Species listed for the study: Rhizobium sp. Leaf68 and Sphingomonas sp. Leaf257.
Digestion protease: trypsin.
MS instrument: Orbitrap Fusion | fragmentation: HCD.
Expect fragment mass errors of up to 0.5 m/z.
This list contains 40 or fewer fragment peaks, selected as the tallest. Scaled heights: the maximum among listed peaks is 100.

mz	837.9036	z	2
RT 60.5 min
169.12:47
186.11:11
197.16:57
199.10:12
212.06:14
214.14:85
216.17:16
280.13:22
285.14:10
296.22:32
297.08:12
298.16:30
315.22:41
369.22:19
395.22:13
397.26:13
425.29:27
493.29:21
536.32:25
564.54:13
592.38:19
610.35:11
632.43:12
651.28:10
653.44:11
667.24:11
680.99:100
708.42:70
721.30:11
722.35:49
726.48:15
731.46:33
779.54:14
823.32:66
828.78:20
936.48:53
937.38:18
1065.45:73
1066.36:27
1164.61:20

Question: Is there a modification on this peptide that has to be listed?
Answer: No, none.

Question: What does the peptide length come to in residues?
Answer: The peptide has 15 residues.

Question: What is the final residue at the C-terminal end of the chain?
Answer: R = arginine.

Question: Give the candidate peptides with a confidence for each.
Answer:
* VNTPVVEIDGDEMTR (confidence 0.99)

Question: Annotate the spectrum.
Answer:
m/z 536.32: y4+
m/z 651.28: y5+
m/z 708.42: y6+
m/z 823.32: y7+
m/z 936.48: y8+
m/z 1065.45: y9+
m/z 1164.61: y10+
m/z 632.43: y11++
m/z 680.99: y12++
m/z 731.46: y13++
m/z 214.14: b2+
m/z 315.22: b3+
m/z 610.35: b6+
m/z 779.54: y14-H2O++
m/z 197.16: b2-NH3+
m/z 298.16: b3-NH3+
m/z 395.22: b4-NH3+
m/z 493.29: b5-H2O+
m/z 592.38: b6-H2O+
m/z 186.11: a2+
m/z 828.78: prec-H2O++
m/z 937.38: y8+ M+1
m/z 1066.36: y9+ M+1